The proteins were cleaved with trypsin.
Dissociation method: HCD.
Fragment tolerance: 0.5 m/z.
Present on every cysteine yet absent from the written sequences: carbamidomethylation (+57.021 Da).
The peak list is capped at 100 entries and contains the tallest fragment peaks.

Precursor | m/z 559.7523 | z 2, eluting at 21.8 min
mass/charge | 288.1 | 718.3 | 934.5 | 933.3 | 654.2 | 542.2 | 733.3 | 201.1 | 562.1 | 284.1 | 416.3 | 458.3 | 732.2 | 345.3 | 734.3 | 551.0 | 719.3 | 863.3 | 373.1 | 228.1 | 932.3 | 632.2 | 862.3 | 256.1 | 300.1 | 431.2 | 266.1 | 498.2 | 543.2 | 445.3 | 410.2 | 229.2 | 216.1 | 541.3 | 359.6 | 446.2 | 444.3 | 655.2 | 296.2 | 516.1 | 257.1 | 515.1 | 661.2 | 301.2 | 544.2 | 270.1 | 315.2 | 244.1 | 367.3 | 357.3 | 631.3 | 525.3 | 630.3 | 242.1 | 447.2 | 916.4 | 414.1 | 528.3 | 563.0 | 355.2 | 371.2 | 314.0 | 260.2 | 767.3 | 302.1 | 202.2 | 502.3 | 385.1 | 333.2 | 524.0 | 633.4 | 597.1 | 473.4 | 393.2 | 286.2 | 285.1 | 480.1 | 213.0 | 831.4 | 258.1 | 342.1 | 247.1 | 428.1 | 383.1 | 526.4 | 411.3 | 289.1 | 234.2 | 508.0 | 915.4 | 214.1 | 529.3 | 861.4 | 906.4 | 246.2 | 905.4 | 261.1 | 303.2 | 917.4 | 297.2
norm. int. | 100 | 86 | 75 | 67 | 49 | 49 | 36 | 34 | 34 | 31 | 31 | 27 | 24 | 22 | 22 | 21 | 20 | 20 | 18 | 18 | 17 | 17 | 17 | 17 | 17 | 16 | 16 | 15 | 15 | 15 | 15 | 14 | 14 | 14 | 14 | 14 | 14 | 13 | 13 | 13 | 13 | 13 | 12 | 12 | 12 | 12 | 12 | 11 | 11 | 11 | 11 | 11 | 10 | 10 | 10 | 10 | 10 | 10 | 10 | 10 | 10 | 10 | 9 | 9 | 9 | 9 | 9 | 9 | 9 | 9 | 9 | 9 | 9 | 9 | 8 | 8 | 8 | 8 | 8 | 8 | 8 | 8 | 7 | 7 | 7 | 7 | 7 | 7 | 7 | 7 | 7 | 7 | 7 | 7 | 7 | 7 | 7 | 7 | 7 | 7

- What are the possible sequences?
  DGDIGVMM(ox)HK (fairly confident); or DGDIGVM(ox)MHK (doubtful)
The site of the modification is ambiguous.

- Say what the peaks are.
  266.1 = y2-H2O; 270.1 = b3-H2O; 284.1 = y2; 288.1 = b3; 359.6 = y6 2+; 373.1 = a4; 383.1 = b4-H2O; 416.3 = y7 2+; 431.2 = y3; 551.0 = parent-H2O 2+; 562.1 = y4; 563.0 = y4 13C; 661.2 = y5; 718.3 = y6; 719.3 = y6 13C; 831.4 = y7

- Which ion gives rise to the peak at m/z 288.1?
  m/z 288.1, ion b3, the first 3 residues (DGD), charge 1+.